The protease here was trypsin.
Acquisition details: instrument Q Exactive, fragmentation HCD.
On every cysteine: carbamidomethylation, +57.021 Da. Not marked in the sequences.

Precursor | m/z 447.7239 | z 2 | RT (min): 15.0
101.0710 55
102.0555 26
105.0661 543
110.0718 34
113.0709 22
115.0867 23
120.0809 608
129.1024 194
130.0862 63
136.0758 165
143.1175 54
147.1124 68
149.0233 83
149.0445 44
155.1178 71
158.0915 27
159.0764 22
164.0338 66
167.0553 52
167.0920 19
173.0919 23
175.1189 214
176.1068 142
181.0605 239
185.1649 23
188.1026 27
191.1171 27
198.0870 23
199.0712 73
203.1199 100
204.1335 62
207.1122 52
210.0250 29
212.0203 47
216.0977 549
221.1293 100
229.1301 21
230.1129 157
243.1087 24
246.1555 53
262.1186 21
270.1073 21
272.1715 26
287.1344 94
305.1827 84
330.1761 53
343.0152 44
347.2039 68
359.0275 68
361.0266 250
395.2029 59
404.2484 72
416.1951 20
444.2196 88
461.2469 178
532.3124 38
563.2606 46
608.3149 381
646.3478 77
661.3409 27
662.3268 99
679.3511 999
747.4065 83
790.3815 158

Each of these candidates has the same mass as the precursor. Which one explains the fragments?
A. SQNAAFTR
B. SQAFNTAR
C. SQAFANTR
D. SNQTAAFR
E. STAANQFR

Candidate B, SQAFNTAR. Matched b and y ion counts: 3 for A, 8 for B, 6 for C, 1 for D and 1 for E.

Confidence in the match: almost certain, 99%
Peak identities: 101.07: immonium Q | 120.08: immonium F | 158.09: y1-NH3 | 173.09: int TA | 175.12: y1 | 188.10: a2 | 198.09: b2-H2O | 199.07: b2-NH3 | 216.10: b2 | 229.13: y2-NH3 | 246.16: y2 | 262.12: int FN | 270.11: b3-NH3 | 287.13: b3 | 330.18: y3-NH3 | 347.20: y3 | 395.20: y7-H2O 2+ | 416.20: b4-H2O | 444.22: y4-NH3 | 461.25: y4 | 608.31: y5 | 661.34: y6-H2O | 662.33: y6-NH3 | 679.35: y6 | 790.38: y7-NH3
Further peaks fit a co-eluting peptide: FTNGAVTGK/2 at m/z 447.74, with 147.11: y1 | 204.13: y2 | 305.18: y3 | 404.25: y4 | 532.31: y6 | 646.35: y7